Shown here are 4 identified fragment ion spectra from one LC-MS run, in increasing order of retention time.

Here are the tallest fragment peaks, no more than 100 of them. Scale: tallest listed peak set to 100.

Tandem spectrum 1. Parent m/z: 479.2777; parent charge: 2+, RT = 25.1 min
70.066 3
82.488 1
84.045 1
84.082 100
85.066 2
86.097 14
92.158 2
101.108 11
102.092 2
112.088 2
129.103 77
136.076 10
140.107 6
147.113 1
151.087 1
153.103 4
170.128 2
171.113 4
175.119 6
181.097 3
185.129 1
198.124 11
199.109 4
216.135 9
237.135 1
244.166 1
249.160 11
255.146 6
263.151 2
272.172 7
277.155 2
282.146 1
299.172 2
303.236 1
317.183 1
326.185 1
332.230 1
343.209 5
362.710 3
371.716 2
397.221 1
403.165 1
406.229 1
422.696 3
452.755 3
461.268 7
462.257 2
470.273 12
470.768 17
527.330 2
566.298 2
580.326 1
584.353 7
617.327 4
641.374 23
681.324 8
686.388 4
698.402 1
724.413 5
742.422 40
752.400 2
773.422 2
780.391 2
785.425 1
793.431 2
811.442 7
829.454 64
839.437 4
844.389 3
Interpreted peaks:
- 175.119: y1 +R
- 272.172: y2 +P
- 343.209: y3 +A
- 527.330: y4 +K[Propionyl]
- 584.353: y5 +G
- 641.374: y6 +G
- 742.422: y7 +T
- 371.716: y7++
- 829.454: y8 +S
- 216.135: b2 +KS
- 317.183: b3 +T
- 686.388: b7
- 255.146: y2-NH3
- 326.185: y3-NH3
- 724.413: y7-H2O
- 362.710: y7-H2O++
- 811.442: y8-H2O
- 406.229: y8-H2O++
- 198.124: b2-H2O
- 199.109: b2-NH3
- 299.172: b3-H2O
- 101.108: a1
- 470.273: prec-H2O++
- 470.768: prec-NH3++
- 70.066: imm P
- 84.082: imm K-NH3
- 112.088: imm R-NH3
Putative peptide: KSTGGK[Propionyl]APR
Match confidence: 90%
Mass error: +0.5 ppm | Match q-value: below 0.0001 | Residues the ladder does not order: none

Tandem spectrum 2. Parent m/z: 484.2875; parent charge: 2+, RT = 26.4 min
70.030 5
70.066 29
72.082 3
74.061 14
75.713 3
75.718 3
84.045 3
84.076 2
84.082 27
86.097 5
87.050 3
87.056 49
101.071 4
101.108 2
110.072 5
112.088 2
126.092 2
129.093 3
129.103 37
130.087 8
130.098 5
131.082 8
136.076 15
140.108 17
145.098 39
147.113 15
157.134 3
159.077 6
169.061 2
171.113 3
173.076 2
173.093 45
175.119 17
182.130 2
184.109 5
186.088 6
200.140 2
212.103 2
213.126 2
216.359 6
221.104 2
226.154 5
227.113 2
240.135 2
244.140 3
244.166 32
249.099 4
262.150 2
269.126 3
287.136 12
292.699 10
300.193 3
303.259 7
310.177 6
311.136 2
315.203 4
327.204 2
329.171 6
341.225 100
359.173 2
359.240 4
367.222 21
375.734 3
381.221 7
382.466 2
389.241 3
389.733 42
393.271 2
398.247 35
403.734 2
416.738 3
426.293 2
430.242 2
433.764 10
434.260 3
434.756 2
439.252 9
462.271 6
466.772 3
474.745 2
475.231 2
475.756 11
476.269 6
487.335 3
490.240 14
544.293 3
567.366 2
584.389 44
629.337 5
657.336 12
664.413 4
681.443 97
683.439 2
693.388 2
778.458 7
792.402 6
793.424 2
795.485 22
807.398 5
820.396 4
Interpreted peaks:
- 175.119: y1 +R
- 359.240: y2 +K[Propionyl]
- 487.335: y3 +K
- 584.389: y4 +P
- 292.699: y4++
- 681.443: y5 +P
- 341.225: y5++
- 795.485: y6 +N
- 398.247: y6++
- 433.764: y7++ +A
- 173.093: b2 +TA
- 287.136: b3 +N
- 567.366: y4-NH3
- 664.413: y5-NH3
- 778.458: y6-NH3
- 389.733: y6-NH3++
- 269.126: b3-H2O
- 74.061: a1
- 145.098: a2
- 184.109: int NP-CO
- 186.088: int AN
- 212.103: int NP
- 226.154: int PK
- 70.066: imm P
- 84.082: imm K-NH3
- 87.056: imm N
- 101.108: imm K
- 112.088: imm R-NH3
Putative peptide: TANPPKK[Propionyl]R
Match confidence: 85%
Next best: TANPPK[Propionyl]KR (5%)
Same sequence; the site is what is uncertain.
Mass error: -0.6 ppm | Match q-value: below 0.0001 | Organism: Homo sapiens | Residues the ladder does not order: none

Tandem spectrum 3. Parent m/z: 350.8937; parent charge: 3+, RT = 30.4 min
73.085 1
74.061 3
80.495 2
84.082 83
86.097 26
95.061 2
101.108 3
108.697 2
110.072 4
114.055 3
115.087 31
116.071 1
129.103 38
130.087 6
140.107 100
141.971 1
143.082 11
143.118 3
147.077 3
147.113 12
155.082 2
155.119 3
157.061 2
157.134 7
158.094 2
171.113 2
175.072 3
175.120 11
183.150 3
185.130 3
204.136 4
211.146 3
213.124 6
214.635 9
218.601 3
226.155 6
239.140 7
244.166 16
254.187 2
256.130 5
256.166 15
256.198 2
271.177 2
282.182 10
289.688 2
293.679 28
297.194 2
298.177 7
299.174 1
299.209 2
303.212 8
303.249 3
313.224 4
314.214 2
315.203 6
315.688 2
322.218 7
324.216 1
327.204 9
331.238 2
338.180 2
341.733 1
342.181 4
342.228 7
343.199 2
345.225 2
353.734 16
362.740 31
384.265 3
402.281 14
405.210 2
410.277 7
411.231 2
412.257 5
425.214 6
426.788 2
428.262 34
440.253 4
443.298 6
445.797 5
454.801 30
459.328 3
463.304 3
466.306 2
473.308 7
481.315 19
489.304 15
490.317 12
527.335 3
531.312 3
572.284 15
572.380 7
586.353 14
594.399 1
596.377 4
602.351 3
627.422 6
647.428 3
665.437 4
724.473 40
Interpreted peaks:
- 147.113: y1 +K
- 74.061: y1++
- 244.166: y2 +P
- 315.203: y3 +A
- 443.298: y4 +K
- 627.422: y5 +K[Propionyl]
- 314.214: y5++
- 724.473: y6 +P
- 362.740: y6++
- 454.801: y7++ +K[Propionyl]
- 490.317: y8++ +A
- 143.082: b2 +AA
- 327.204: b3 +K[Propionyl]
- 129.103: y1-H2O
- 130.087: y1-NH3
- 226.155: y2-H2O
- 297.194: y3-H2O
- 298.177: y3-NH3
- 115.087: a2
- 299.209: a3
- 410.277: int PK[Propionyl]K
- 466.306: int K[Propionyl]PK[Propionyl]
- 481.315: int PK[Propionyl]KA
- 594.399: int K[Propionyl]PK[Propionyl]K
- 84.082: imm K-NH3
- 101.108: imm K
Putative peptide: AAK[Propionyl]PK[Propionyl]KAPK
Match confidence: 85%
Next best: other (15%)
Mass error: -0.4 ppm | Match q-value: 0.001 | Organism: Homo sapiens | Residues the ladder does not order: none

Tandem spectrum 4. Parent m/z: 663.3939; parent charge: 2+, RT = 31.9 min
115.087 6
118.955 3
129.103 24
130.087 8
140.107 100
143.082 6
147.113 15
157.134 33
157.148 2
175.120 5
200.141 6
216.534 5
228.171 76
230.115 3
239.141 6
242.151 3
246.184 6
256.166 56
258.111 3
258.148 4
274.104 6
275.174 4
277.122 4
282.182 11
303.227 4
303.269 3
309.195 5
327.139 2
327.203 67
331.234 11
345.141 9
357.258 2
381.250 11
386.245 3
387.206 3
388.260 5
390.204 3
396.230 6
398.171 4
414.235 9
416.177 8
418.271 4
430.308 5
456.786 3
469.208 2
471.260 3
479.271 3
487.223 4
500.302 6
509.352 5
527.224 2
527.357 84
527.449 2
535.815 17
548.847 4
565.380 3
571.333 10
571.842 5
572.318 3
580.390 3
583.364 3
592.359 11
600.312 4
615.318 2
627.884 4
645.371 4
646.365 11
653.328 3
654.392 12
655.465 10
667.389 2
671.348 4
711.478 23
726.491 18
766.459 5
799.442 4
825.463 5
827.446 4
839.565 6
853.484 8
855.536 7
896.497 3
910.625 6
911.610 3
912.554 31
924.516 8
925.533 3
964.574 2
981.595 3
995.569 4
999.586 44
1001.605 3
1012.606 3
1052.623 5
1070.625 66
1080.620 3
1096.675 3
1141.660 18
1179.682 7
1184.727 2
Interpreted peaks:
- 147.113: y1 +K
- 246.184: y2 +V
- 430.308: y3 +K[Propionyl]
- 527.357: y4 +P
- 655.465: y5 +K
- 726.491: y6 +A
- 855.536: y7 +E
- 912.554: y8 +G
- 456.786: y8++
- 999.586: y9 +S
- 500.302: y9++
- 1070.625: y10 +A
- 535.815: y10++
- 1141.660: y11 +A
- 571.333: y11++
- 256.166: b2 +K[Propionyl]A
- 327.203: b3 +A
- 414.235: b4 +S
- 471.260: b5 +G
- 600.312: b6 +E
- 671.348: b7 +A
- 799.442: b8 +K
- 896.497: b9 +P
- 1080.620: b10 +K[Propionyl]
- 1179.682: b11 +V
- 129.103: y1-H2O
- 130.087: y1-NH3
- 981.595: y9-H2O
- 1052.623: y10-H2O
- 239.141: b2-NH3
- 309.195: b3-H2O
- 396.230: b4-H2O
- 653.328: b7-H2O
- 157.134: a1
- 228.171: a2
- 654.392: prec-H2O++
- 115.087: int AA-CO
- 143.082: int AA
- 200.141: int AK
- 230.115: int AAS
- 258.111: int GEA
- 274.104: int SGE
- 282.182: int PK[Propionyl]
- 345.141: int ASGE
- 381.250: int PK[Propionyl]V
Putative peptide: K[Propionyl]AASGEAKPK[Propionyl]VK
Match confidence: 90%
Mass error: +1.4 ppm | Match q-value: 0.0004 | Organism: Homo sapiens | Residues the ladder does not order: none

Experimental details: The sample is from Homo sapiens. Conditions of this sample: strain: U2OS; material: cells (histone gel bands from total extract). The enzyme used for digestion was trypsin. How were the spectra acquired? On Q Exactive HF, using HCD.